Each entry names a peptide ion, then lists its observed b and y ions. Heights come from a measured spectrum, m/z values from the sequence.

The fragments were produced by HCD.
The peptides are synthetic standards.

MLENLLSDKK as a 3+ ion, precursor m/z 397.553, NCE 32
	138.108 2.00 [y2(2+)]
	147.113 58.98 [y1]
	245.132 29.00 [b2]
	275.208 73.00 [y2]
	374.174 13.00 [b3]
	390.235 14.00 [y3]
	473.764 2.00 [y8(2+)]
	477.267 100.00 [y4]
	488.217 22.00 [b4]
	530.306 3.00 [y9(2+)]
	590.351 43.99 [y5]
	601.301 11.00 [b5]
	703.435 15.00 [y6]
	817.478 21.00 [y7]
	946.520 9.00 [y8]

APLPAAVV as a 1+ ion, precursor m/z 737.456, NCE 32
	169.097 42.99 [b2]
	282.181 21.00 [b3]
	288.192 7.00 [y3]
	379.234 16.00 [b4]
	450.271 26.00 [b5]
	456.282 100.00 [y5]
	521.308 33.01 [b6]
	569.366 5.00 [y6]
	620.377 22.00 [b7]

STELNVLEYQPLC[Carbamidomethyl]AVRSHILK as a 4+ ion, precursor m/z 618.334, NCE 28
	147.113 3.00 [y1]
	189.087 4.00 [b2]
	260.197 5.00 [y2]
	318.130 3.00 [b3]
	431.214 2.00 [b4]
	431.920 5.00 [y11(3+)]
	542.308 2.00 [y9(2+)]
	545.257 6.00 [b5]
	598.850 3.00 [y10(2+)]
	644.325 15.00 [b6]
	647.377 100.00 [y11(2+)]
	711.406 11.00 [y12(2+)]
	757.409 3.00 [b7]
	775.407 3.00 [b20(3+)]
	792.938 22.00 [y13(2+)]
	857.459 22.00 [y14(2+)]
	886.452 6.00 [b8]
	914.001 8.00 [y15(2+)]
	963.535 2.00 [y16(2+)]
	1020.557 1.00 [y17(2+)]
	1083.609 2.00 [y9]
	1293.746 3.00 [y11]

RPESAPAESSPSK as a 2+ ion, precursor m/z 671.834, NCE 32
	147.113 18.01 [y1]
	234.145 16.00 [y2]
	254.161 7.00 [b2]
	319.666 3.00 [b6(2+)]
	331.198 100.00 [y3]
	355.185 2.00 [b7(2+)]
	383.204 6.00 [b3]
	418.230 14.00 [y4]
	419.706 8.00 [b8(2+)]
	463.222 2.00 [b9(2+)]
	470.236 3.00 [b4]
	505.262 18.01 [y5]
	541.273 14.00 [b5]
	593.783 2.00 [y12(2+)]
	634.304 2.00 [y6]
	709.363 10.00 [b7]
	802.394 7.00 [y8]
	838.405 28.00 [b8]
	925.437 14.00 [b9]
	960.463 4.00 [y10]
	1012.469 74.02 [b10]
	1186.559 7.00 [y12]
	1196.554 12.00 [b12]

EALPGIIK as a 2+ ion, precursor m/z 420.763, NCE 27
	147.113 8.00 [y1]
	201.087 18.99 [b2]
	260.197 17.00 [y2]
	264.181 75.00 [y5(2+)]
	314.171 2.00 [b3]
	320.723 5.00 [y6(2+)]
	373.281 2.00 [y3]
	430.302 16.00 [y4]
	527.355 100.00 [y5]
	640.439 11.00 [y6]
	711.476 2.00 [y7]

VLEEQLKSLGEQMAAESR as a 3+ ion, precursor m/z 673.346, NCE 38
	175.119 38.99 [y1]
	213.160 48.00 [b2]
	262.151 72.02 [y2]
	342.202 5.00 [b3]
	391.194 18.01 [y3]
	462.231 47.00 [y4]
	533.268 100.00 [y5]
	599.304 8.00 [b5]
	653.825 3.00 [y12(2+)]
	664.308 54.00 [y6]
	710.367 3.00 [y13(2+)]
	712.388 8.00 [b6]
	792.367 36.01 [y7]
	921.409 9.00 [y8]
	927.515 9.00 [b8]
	978.431 56.01 [y9]
	1091.515 29.00 [y10]
	1178.547 72.02 [y11]
	1306.642 25.00 [y12]
	1419.726 3.00 [y13]

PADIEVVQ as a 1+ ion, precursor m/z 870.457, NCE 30
	147.076 15.00 [y1]
	169.097 5.00 [b2]
	246.145 7.00 [y2]
	284.124 75.00 [b3]
	397.208 30.00 [b4]
	526.251 100.00 [b5]
	625.319 81.01 [b6]
	724.388 14.00 [b7]

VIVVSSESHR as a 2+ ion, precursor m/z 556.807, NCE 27
	175.119 5.00 [y1]
	213.160 87.01 [b2]
	312.178 2.00 [y2]
	312.228 52.00 [b3]
	351.662 5.00 [y6(2+)]
	399.210 6.00 [y3]
	401.196 10.00 [y7(2+)]
	411.297 9.00 [b4]
	450.730 66.99 [y8(2+)]
	498.329 2.00 [b5]
	507.272 17.00 [y9(2+)]
	528.253 5.00 [y4]
	615.284 18.01 [y5]
	702.317 89.99 [y6]
	801.385 75.98 [y7]
	900.453 100.00 [y8]
	938.494 1.00 [b9]
	1013.537 2.00 [y9]

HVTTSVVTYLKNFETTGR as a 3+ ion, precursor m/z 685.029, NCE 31
	175.119 7.04 [y1]
	232.140 1.41 [y2]
	237.135 92.97 [b2]
	333.188 1.41 [y3]
	338.182 2.82 [b3]
	362.703 2.82 [b7(2+)]
	413.227 15.49 [b8(2+)]
	434.236 18.31 [y4]
	439.230 1.41 [b4]
	476.746 12.67 [y8(2+)]
	526.262 8.45 [b5]
	533.288 5.63 [y9(2+)]
	563.278 16.91 [y5]
	614.820 7.04 [y10(2+)]
	625.330 22.53 [b6]
	665.344 11.27 [y11(2+)]
	710.347 33.81 [y6]
	714.878 11.27 [y12(2+)]
	724.399 18.31 [b7]
	764.412 2.82 [y13(2+)]
	807.928 8.45 [y14(2+)]
	824.390 100.00 [y7]
	858.452 14.09 [y15(2+)]
	908.976 84.52 [y16(2+)]
	952.485 66.21 [y8]
	958.510 22.53 [y17(2+)]
	988.510 12.67 [b9]
	1065.569 29.57 [y9]
	1101.594 8.45 [b10]
	1228.632 15.49 [y10]
	1329.680 25.34 [y11]
	1428.748 9.86 [y12]

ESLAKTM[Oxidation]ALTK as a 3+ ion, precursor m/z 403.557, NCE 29
	147.113 27.00 [y1]
	217.082 5.00 [b2]
	248.160 30.00 [y2]
	340.686 2.00 [y6(2+)]
	361.245 9.00 [y3]
	404.733 50.00 [y7(2+)]
	432.282 16.00 [y4]
	440.252 100.00 [y8(2+)]
	496.794 17.00 [y9(2+)]
	540.310 7.00 [y10(2+)]
	579.317 12.00 [y5]
	680.365 64.01 [y6]
	808.460 11.00 [y7]
	879.497 7.00 [y8]